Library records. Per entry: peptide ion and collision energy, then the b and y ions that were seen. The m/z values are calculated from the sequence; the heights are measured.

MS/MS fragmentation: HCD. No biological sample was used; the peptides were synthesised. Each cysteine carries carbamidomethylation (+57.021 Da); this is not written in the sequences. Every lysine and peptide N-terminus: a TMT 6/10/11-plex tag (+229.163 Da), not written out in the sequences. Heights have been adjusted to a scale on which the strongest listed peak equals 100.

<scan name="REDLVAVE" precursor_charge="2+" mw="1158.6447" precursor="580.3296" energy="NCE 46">
<mz_values>630.3409 372.2161 743.4249 421.7503 842.4933 148.0604 913.5305 247.1288 386.2713 457.2689 515.3139</mz_values>
<intensity_values>100 52 48 34 31 24 14 10 10 10 3</intensity_values>
<assignment>"b3" "b4²⁺" "b4" "b5²⁺" "b5" "y1" "b6" "y2" "b1" "b6²⁺" "b2"</assignment>
</scan>

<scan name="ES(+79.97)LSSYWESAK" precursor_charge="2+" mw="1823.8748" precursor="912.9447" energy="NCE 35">
<mz_values>534.3448 376.2757 359.2128 849.4668 663.3875 447.3128 1186.5941 1099.5621 1012.5301 1299.6782 526.2112 726.3273</mz_values>
<intensity_values>100 90 78 56 48 39 26 25 21 17 11 3</intensity_values>
<assignment>"y3" "y1" "b1" "y5" "y4" "y2" "y8" "y7" "y6" "y9" "b2" "b4"</assignment>
</scan>

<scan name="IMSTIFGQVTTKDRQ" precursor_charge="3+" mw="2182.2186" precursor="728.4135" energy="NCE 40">
<mz_values>662.3745 303.1775 343.2543 775.4586 147.0764 474.2948 977.5577 561.3268 1408.7708 1261.7062 979.5484 1107.6069 922.5269 941.0314 920.9930 1076.6261 631.3568 704.8909 876.5101 418.2045 388.2348 855.4728 538.8167 489.2825 1204.6847 811.9568 1206.6754</mz_values>
<intensity_values>100 89 82 79 55 44 39 35 27 25 24 23 19 18 16 15 14 12 12 10 9 9 8 7 7 6 6</intensity_values>
<assignment>"b4" "y2" "b1" "b5" "y1" "b2" "y6" "b3" "y10" "y9" "b7" "b8" "b6" "b13²⁺" "y14²⁺" "y7" "y9²⁺" "y10²⁺" "y5" "y3" "y4²⁺" "y13²⁺" "y7²⁺" "y6²⁺" "y8" "y12²⁺" "b9"</assignment>
</scan>

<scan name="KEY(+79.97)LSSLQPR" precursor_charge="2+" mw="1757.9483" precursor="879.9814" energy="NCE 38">
<mz_values>272.1717 587.4281 175.1190 400.2303 744.3992 716.4707 513.3143 600.3464 623.8279 687.3784 680.3699 800.4625 1043.4922 1487.7911 580.3119 792.9256 1172.5348 959.5004 1072.5845 1359.7325 1584.8439 1159.6165 1246.6484</mz_values>
<intensity_values>100 31 27 26 24 15 14 13 11 10 8 6 6 6 5 5 5 4 4 3 3 2 1</intensity_values>
<assignment>"y2" "b1" "y1" "y3" "b8²⁺" "b2" "y4" "y5" "b6²⁺" "y6" "b7²⁺" "y7" "y8" "b8" "b5²⁺" "b9²⁺" "y9" "b3" "b4" "b7" "b9" "b5" "b6"</assignment>
</scan>

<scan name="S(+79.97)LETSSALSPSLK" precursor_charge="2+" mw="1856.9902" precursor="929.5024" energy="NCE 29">
<mz_values>673.4446 376.2757 760.4766 397.1686 873.5607 639.2952 1219.7096 1118.6619 489.3598 944.5978 1031.6299 1098.5282 1461.8362 1348.7521 576.3918 1185.5602 740.3429 985.4441 510.2526 516.3185 827.3749</mz_values>
<intensity_values>100 64 59 28 22 20 18 16 15 14 14 13 9 8 5 5 4 4 3 2 2</intensity_values>
<assignment>"y4" "y1" "y5" "b1" "y6" "b3" "y10" "y9" "y2" "y7" "y8" "b8" "y12" "y11" "y3" "b9" "b4" "b7" "b2" "y8²⁺" "b5"</assignment>
</scan>

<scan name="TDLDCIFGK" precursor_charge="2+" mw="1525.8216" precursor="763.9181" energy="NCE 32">
<mz_values>674.3558 446.2448 853.4803 580.3656 433.2972 1081.5913 834.3865 947.4705 968.5073 1094.5389 331.2179 376.2757 1196.6183 559.3289 693.4497 1151.5604</mz_values>
<intensity_values>100 86 78 60 47 43 38 34 27 26 21 20 20 18 18 10</intensity_values>
<assignment>"b4" "b2" "y5" "y3" "y2" "y7" "b5" "b6" "y6" "b7" "b1" "y1" "y8" "b3" "y4" "b8"</assignment>
</scan>

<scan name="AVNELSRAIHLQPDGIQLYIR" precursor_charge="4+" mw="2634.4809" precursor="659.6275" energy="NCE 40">
<mz_values>660.8829 592.3535 1074.5942 862.5145 535.8114 692.4090 717.4249 175.1190 977.5414 500.2929 781.4542 564.3504 643.3613 451.2664 1183.6996 301.2073 440.9244 288.2030 400.2757 514.3187 521.3052 756.4453 805.4930 537.8007 611.0056 843.4774 887.4941 916.0048 940.5287 1070.6156 1202.6528 478.6190 999.5784</mz_values>
<intensity_values>100 74 50 39 24 22 20 19 17 14 14 12 9 8 7 6 6 5 5 5 5 4 3 2 2 2 2 2 2 2 2 1 1</intensity_values>
<assignment>"b10²⁺" "b9²⁺" "y9" "y7" "b8²⁺" "y5" "b11²⁺" "y1" "y8" "b7²⁺" "b12²⁺" "y4" "b4" "y3" "b9" "b1" "b10³⁺" "y2" "b2" "b3" "b12³⁺" "b5" "y6" "y9²⁺" "b15³⁺" "b6" "b14²⁺" "b15²⁺" "y16²⁺" "b8" "y10" "b11³⁺" "b7"</assignment>
</scan>

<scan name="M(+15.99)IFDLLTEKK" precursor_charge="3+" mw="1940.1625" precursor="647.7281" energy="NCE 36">
<mz_values>595.3997 726.4473 782.9894 367.2704 482.3156 376.2757 963.6239 752.3850 377.2056 431.7917 538.8576 652.9131 733.5336 1076.7080 865.4691 490.2897 1304.8190 637.3581 978.5532 1189.7920 1208.6434 1451.8873 1079.6008</mz_values>
<intensity_values>100 36 35 30 29 22 22 19 16 16 15 15 9 9 8 7 4 3 3 3 2 2 1</intensity_values>
<assignment>"y6²⁺" "y8²⁺" "y9²⁺" "y2²⁺" "y4²⁺" "y1" "y4" "b4" "b1" "y3²⁺" "y5²⁺" "y7²⁺" "y2" "y5" "b5" "b2" "y7" "b3" "b6" "y6" "b8" "y8" "b7"</assignment>
</scan>

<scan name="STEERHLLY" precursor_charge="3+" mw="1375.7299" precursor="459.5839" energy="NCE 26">
<mz_values>541.7932 485.2512 598.3353 182.0812 295.1652 416.7217 547.2925 832.4362 415.7296 676.3351</mz_values>
<intensity_values>100 60 46 14 6 6 6 2 1 1</intensity_values>
<assignment>"b7²⁺" "b6²⁺" "b8²⁺" "y1" "y2" "b5²⁺" "b3" "b5" "y6²⁺" "b4"</assignment>
</scan>